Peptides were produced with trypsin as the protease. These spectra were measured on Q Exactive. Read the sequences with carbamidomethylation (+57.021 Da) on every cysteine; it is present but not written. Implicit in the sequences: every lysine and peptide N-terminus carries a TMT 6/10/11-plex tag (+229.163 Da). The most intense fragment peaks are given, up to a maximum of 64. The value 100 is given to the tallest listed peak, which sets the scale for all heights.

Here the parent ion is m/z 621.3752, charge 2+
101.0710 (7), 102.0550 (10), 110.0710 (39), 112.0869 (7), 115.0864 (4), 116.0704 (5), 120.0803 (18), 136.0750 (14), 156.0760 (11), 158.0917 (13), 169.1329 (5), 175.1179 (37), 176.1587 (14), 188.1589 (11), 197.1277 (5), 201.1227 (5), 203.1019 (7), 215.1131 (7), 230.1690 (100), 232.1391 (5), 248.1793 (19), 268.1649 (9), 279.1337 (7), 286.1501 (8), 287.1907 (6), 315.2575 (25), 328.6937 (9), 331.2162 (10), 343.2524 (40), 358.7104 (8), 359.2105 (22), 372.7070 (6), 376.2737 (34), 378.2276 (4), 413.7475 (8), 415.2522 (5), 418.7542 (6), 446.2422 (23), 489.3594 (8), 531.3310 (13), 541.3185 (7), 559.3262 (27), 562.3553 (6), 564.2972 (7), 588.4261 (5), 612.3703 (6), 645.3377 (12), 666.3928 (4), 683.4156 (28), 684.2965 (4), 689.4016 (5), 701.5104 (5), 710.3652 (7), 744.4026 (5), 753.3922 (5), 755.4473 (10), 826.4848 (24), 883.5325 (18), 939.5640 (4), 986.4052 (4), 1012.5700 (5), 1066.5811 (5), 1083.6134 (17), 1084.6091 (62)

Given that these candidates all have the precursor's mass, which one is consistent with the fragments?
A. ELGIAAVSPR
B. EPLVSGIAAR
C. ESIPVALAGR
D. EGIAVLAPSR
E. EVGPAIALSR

Result: C, ESIPVALAGR.

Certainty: almost certain, 99%
Peaks accounted for:
102.0550: imm(E)
112.0869: imm(R-NH3)
158.0917: y1-NH3
175.1179: y1
215.1131: y2-NH3
230.1690: whole tag
232.1391: y2
268.1649: int PVA
286.1501: y3-NH3
331.2162: a1
359.2105: b1
446.2422: b2
531.3310: a3
541.3185: b3-H2O
559.3262: b3
612.3703: p-H2O²⁺
666.3928: y7-NH3
683.4156: y7
755.4473: b5
826.4848: b6
883.5325: y9
939.5640: b7